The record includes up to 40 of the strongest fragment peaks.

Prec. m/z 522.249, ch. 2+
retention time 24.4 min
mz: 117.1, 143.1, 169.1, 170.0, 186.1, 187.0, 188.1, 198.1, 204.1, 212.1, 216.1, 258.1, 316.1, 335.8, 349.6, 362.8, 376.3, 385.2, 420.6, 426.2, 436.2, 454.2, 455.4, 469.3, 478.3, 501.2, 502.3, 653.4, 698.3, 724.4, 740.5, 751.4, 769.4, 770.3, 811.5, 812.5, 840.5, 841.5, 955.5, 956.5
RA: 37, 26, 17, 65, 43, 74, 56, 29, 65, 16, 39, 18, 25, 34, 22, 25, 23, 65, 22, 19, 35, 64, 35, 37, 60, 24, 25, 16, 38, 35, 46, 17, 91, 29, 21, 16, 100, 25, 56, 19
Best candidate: unidentified
Precursor neutral mass: 1042.483 Da

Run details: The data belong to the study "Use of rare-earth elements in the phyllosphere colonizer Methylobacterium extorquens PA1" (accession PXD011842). Material from Methylorubrum extorquens PA1 was analysed. Proteins were proteolysed with trypsin. Instrument = Orbitrap Fusion; fragmentation = HCD. Expect fragment mass errors of up to 0.5 m/z.